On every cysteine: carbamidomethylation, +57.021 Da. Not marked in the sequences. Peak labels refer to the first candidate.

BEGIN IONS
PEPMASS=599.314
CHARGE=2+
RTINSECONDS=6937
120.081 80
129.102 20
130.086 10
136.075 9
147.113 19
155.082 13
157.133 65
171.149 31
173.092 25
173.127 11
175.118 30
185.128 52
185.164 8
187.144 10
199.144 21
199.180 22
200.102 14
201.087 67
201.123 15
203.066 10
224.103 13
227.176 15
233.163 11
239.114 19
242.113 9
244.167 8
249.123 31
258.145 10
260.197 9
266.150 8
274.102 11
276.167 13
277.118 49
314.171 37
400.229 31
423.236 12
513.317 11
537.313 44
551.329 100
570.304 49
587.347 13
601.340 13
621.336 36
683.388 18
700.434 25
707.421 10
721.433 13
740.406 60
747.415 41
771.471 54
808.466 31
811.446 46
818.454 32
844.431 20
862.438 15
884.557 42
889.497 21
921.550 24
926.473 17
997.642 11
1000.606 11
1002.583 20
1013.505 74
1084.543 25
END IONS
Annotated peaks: 175.118: y1; 276.167: y2; 423.236: y3; 570.304: y4; 683.388: y5; 740.406: y6; 811.446: y7; 926.473: y8; 1013.505: y9; 1084.543: y10; 185.128: b2; 157.133: a2; 244.167: a3; 274.102: internal-ASD; 120.081: imm. F
Proposed peptides:
1) LASDAGIFFTR [0.90]
Modifications: none; Molecular formula: C55H84N14O16; Intensity explained: 33%; Backbone bonds with an ion: 10 of 10; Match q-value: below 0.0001; Source protein: Endophilin-B2 (SH3GLB2, Q9NR46); Protein's organism: Homo sapiens
Looks chimeric with: AEILALQQALK (2+), giving 147.113: y1; 201.087: b2; 260.197: y2; 314.171: b3; 587.347: y5; 700.434: y6; 771.471: y7; 884.557: y8; 997.642: y9

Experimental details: Species of origin: Homo sapiens. Recorded for this sample: strain: SUM159; material: cancer cells; resistance: MZ1-resistant; extract: total proteome. The peptides result from digestion with trypsin. Fragmented by HCD.